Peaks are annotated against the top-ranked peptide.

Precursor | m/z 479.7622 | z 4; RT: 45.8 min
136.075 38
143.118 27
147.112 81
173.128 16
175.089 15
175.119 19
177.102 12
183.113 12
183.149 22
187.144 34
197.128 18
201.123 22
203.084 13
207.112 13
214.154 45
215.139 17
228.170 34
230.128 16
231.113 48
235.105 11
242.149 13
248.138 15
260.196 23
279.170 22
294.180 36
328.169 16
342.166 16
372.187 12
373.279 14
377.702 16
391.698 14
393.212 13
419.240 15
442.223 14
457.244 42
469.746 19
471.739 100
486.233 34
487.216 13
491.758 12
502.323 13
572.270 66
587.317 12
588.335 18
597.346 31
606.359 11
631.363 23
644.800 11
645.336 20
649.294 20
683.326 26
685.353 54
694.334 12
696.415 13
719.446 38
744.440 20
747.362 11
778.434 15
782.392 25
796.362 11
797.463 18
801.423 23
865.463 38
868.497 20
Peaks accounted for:
147.112  y1
260.196  y2
373.279  y3
187.144  y3(2+)
502.323  y4
631.363  y5
778.434  y6
865.463  y7
587.317  y14(3+)
801.423  b6
469.746  b7(2+)
228.170  a2
419.240  VYR internal
136.075  imm. Y
Hits:
1) (cam)-VVYRPEHISFEELLK (confidence 0.80)
2) anything else (confidence 0.20)

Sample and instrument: Recorded for this sample: material: liver. The proteins were cleaved with trypsin. Fragmentation method: HCD.